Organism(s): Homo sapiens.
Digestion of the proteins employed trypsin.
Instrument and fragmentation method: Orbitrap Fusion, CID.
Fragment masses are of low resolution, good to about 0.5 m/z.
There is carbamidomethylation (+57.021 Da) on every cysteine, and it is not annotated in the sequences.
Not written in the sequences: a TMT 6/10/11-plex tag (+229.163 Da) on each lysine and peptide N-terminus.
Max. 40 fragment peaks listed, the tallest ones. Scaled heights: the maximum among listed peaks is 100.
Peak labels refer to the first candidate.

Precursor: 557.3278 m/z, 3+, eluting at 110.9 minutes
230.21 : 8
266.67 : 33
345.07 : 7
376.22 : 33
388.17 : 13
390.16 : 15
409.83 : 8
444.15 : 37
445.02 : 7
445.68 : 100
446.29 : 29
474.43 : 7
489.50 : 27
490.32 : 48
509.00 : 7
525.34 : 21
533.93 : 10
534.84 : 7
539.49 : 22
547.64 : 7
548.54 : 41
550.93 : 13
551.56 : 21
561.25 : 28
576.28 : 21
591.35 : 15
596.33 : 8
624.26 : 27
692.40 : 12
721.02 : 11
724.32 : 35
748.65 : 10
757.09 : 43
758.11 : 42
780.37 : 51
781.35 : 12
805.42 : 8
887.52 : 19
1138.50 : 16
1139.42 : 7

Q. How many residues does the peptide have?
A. 10 residues long.

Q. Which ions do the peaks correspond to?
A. 376.22 -> y1 +K; 489.50 -> y2 +L; 576.28 -> y3 +S; 780.37 -> y5 +GF; 388.17 -> b4++; 445.68 -> b5++ +D; 474.43 -> b6++ +G; 547.64 -> b7++ +F; 591.35 -> b8++ +S; 551.56 -> p-H2O+++; 781.35 -> y5 isotope

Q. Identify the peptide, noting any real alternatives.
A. FRIEDGFSLK
How sure: 99%

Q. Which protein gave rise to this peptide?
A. Antithrombin-III (SERPINC1, P01008), residues 355 to 364.